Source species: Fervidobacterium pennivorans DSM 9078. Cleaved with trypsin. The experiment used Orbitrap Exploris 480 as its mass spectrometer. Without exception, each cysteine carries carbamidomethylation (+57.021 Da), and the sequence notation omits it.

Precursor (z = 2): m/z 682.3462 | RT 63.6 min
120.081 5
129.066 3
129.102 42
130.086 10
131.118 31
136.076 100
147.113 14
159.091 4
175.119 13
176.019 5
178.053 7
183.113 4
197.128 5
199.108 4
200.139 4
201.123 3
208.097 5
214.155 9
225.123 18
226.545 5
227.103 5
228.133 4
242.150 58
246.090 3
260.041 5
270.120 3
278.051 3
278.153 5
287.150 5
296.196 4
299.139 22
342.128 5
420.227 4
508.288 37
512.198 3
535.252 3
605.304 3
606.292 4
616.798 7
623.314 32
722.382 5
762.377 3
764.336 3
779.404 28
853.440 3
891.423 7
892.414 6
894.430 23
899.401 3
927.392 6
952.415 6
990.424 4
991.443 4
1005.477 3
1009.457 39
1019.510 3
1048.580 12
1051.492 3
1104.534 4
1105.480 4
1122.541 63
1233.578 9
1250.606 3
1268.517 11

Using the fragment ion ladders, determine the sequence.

The precursor has m/z 682.3462 and charge 2+, which gives a neutral mass of 1362.678 Da.

In the y series, reading runs from the C-terminus and begins at water plus a proton (19.018):
y1 175.119: +156.101 = R
y? 508.288: +333.169 = a gap, left open
y? 623.314: +115.026 = a gap consistent with D
y? 722.382: +99.068 = V
y? 779.404: +57.022 = G
y? 894.430: +115.026 = D
y? 1009.457: +115.027 = D
y? 1122.541: +113.084 = L/I
y? 1250.606: +128.065 = Q
Spacing between the final y ion and MH+: 113.08 = L/I

Combined: LQLDDGV<gap 115.026><gap 333.169>R. These steps give only the mass of each gap. Read L as L or I.

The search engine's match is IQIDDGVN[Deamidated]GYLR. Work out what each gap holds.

N[Deamidated] weighs 115.027, for the gap of 115.026.
GYL weighs 333.169, for the gap of 333.169.
Calculated mass 1362.678 Da; observed 1362.678 Da.

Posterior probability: 99%
Marked peaks:
m/z 136.076: immonium Y
m/z 175.119: y1
m/z 214.155: a2
m/z 225.123: b2-NH3
m/z 242.150: b2
m/z 508.288: y4
m/z 606.292: y5-NH3
m/z 616.798: y11-H2O++
m/z 623.314: y5
m/z 722.382: y6
m/z 762.377: y7-NH3
m/z 779.404: y7
m/z 894.430: y8
m/z 991.443: y9-H2O
m/z 1009.457: y9
m/z 1104.534: y10-H2O
m/z 1122.541: y10
m/z 1233.578: y11-NH3
m/z 1250.606: y11